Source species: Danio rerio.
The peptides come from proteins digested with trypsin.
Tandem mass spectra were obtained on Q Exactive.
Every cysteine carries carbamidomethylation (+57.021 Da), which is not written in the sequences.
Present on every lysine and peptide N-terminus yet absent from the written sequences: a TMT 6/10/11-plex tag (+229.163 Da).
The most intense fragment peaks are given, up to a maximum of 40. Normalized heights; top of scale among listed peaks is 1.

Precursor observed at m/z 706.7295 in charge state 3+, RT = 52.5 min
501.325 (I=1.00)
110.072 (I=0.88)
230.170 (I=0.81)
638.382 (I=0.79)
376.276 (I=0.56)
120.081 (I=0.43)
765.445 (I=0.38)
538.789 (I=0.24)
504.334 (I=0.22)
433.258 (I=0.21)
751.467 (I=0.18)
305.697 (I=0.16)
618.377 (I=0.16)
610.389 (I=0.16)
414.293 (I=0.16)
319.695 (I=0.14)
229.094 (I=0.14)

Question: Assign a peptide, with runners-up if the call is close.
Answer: AISHLNNNFLFNQK (secure, 99%)

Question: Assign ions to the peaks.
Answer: immonium H 110.07, immonium F 120.08, NN internal 229.09, intact tag 230.17, b4^2 319.70, y1 376.28, b2 414.29, b6^2 433.26, b3 501.33, y2 504.33, b8-17^2 538.79, a4 610.39, y3 618.38, b4 638.38, b5 751.47, y4 765.45